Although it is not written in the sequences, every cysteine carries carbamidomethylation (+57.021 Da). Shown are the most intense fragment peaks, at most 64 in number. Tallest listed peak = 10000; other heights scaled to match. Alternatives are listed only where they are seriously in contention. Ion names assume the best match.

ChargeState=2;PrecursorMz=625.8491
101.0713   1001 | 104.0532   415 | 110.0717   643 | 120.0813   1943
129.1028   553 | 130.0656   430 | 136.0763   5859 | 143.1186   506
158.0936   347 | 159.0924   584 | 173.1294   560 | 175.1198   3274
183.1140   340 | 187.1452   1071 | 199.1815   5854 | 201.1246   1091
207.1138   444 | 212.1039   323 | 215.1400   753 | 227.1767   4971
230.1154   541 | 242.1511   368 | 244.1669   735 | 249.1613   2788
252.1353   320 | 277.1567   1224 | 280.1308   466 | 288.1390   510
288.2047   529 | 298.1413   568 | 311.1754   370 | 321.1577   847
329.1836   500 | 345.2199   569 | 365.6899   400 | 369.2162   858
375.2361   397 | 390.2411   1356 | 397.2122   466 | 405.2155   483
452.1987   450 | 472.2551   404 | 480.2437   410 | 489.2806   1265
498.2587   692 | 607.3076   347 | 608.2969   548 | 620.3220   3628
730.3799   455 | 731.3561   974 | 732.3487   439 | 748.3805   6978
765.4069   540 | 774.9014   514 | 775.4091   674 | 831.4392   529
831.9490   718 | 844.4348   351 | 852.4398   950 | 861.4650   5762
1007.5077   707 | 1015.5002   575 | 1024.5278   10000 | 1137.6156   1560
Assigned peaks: y1 +R 175.1198, y2 +L 288.2047, y5 +M(ox)NA 620.3220, y6 +Q 748.3805, y7 +L 861.4650, y8 +Y 1024.5278, y9 +L 1137.6156, b2 +IL 227.1767, b3 +Y 390.2411, y1-NH3 158.0936, y6-NH3 731.3561, y7-NH3 844.4348, y8-NH3 1007.5077, a2 199.1815, internal-LQ 242.1511, internal-LY-CO 249.1613, internal-LY 277.1567, internal-YLQ 405.2155, imm. Q 101.0713, imm. M 104.0532, imm. Y 136.0763
Peptide call: ILYLQM(ox)NALR [high]
PTMs: oxidation on M6; Elemental formula: C56H95N15O15S; Monoisotopic mass: 1249.6853 Da; Explained intensity: 69%; Bond coverage: 7 of 9; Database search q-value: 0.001; Observed mass: 1249.684 Da; Cleavage: one end was not made by the enzyme

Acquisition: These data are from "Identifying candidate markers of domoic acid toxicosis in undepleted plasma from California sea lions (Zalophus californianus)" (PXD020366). Derived from Zalophus californianus. Recorded for this sample: material: plasma, undepleted. Proteolysis: trypsin. The mass spectrometer used for acquisition was Orbitrap Fusion Lumos.